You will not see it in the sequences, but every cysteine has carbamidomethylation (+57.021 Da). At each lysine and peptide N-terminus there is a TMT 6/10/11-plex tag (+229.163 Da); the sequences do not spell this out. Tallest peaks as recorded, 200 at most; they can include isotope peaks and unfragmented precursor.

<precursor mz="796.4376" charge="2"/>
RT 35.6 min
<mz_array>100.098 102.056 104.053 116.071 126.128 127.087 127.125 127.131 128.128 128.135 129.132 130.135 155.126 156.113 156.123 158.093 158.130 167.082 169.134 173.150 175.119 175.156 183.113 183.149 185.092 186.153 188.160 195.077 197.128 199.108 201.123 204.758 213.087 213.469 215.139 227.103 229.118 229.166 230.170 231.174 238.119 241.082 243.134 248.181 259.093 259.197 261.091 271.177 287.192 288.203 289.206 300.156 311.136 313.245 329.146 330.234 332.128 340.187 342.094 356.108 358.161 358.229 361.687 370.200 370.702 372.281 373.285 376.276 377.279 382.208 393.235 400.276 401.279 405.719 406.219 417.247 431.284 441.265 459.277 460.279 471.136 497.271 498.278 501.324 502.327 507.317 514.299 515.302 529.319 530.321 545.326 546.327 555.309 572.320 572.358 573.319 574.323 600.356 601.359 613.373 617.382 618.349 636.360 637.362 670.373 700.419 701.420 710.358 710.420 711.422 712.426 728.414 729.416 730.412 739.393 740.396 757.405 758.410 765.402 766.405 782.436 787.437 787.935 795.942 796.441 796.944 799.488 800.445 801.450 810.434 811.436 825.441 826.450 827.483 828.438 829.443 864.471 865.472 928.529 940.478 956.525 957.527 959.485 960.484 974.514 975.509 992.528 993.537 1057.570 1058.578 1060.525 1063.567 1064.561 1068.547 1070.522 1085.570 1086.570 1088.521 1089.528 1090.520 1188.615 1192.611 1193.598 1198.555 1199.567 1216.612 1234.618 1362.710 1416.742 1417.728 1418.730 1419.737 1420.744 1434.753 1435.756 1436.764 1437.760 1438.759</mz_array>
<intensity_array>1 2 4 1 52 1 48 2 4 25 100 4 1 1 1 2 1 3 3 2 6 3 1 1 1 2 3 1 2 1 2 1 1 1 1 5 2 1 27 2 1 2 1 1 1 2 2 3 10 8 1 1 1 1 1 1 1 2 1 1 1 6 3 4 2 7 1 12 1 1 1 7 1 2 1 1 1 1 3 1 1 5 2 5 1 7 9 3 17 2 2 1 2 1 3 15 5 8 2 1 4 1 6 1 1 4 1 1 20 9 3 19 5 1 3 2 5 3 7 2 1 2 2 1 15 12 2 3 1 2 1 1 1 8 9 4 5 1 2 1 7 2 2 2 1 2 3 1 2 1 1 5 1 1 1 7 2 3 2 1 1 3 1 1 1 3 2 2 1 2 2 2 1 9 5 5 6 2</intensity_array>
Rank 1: GLEAQVEEMK [near certain]
Calculated monoisotopic mass: 1590.8693 Da
Matched intensity: 66%
Bonds covered: 9 of 9
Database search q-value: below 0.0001
Species: Danio rerio
Neutral mass: 1590.861 Da
Order not fixed by the main ion series: none
Ions assigned:
102.056: E immonium
104.053: M immonium
126.128: tag reporter
127.125: tag reporter
127.131: tag reporter
128.128: tag reporter
128.135: tag reporter
129.132: tag reporter
130.135: tag reporter
201.123: internal VE-CO
215.139: internal LE-CO
229.118: internal VE
230.170: whole tag
231.174: whole tag M+1
241.082: internal EE-H2O
243.134: internal LE
259.093: internal EE
259.197: a1
261.091: internal EM
287.192: b1
311.136: internal EAQ-H2O
329.146: internal EAQ
358.161: internal VEE
372.281: a2
373.285: a2 M+1
376.276: y1
377.279: y1 M+1
400.276: b2
401.279: b2 M+1
501.324: a3
502.327: a3 M+1
507.317: y2
529.319: b3
530.321: b3 M+1
572.358: a4
600.356: b4
601.359: b4 M+1
618.349: y3-H2O
636.360: y3
637.362: y3 M+1
700.419: a5
701.420: a5 M+1
728.414: b5
729.416: b5 M+1
765.402: y4
766.405: y4 M+1
787.437: prec-H2O 2+
787.935: prec-NH3 2+
796.441: prec 2+
796.944: prec 2+ M+1
799.488: a6
827.483: b6
864.471: y5
865.472: y5 M+1
928.529: a7
956.525: b7
957.527: b7 M+1
974.514: y6-H2O
975.509: y6-NH3
992.528: y6
993.537: y6 M+1
1057.570: a8
1058.578: a8 M+1
1063.567: y7
1068.547: b8-NH3
1085.570: b8
1086.570: b8 M+1
1188.615: a9
1192.611: y8
1216.612: b9

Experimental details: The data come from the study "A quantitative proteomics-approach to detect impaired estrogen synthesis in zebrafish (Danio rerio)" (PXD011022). Sampled organism(s): Danio rerio. Sample details: material: testis; time: 21 days exposure. Peptides were produced with trypsin as the protease. Data were collected on Q Exactive.